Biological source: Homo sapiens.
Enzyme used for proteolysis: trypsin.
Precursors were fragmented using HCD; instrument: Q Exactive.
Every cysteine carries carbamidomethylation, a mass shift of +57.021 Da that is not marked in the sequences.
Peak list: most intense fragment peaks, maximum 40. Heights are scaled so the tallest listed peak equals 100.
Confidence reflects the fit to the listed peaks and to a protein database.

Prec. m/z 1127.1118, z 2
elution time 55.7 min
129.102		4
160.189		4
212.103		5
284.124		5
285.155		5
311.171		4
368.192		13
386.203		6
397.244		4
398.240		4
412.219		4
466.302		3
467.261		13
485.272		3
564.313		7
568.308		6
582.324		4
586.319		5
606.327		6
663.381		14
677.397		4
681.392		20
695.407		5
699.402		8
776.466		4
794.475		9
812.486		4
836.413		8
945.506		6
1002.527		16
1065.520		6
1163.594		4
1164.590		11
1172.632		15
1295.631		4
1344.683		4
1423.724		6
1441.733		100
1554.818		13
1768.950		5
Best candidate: GVQTVTLIPGDGIGPEISAAVMK (0.99)
Modifications: none | Elemental formula: C99H169N25O32S | Bonds covered: 11 of 22 | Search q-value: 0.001 | Protein match: Isocitrate dehydrogenase [NAD] subunit alpha, mitochondrial (IDH3A, P50213) | Position in protein: 30-52 | Taxon: Homo sapiens | Observed mass: 2252.209 Da | Order not fixed by the main ion series: G1-Q3, G10-D11, G12-I13, P15-I17, S18-K23
Peak assignments: 1441.73 is y15 | 681.39 is b7-18 | 1002.53 is y10 | 1172.63 is y12 | 467.26 is b5-18 | 1554.82 is y16 | 368.19 is b4-18 | 794.48 is b8-18 | 699.40 is b7 | 386.20 is b4 | 945.51 is y9 | 1423.72 is y15-18 | 568.31 is b6-18 | 606.33 is y6 | 285.16 is b3 | 1768.95 is y18 | 586.32 is b6 | 284.12 is int(GPE) | 812.49 is b8 | 1344.68 is y14 | 129.10 is a2 | 485.27 is b5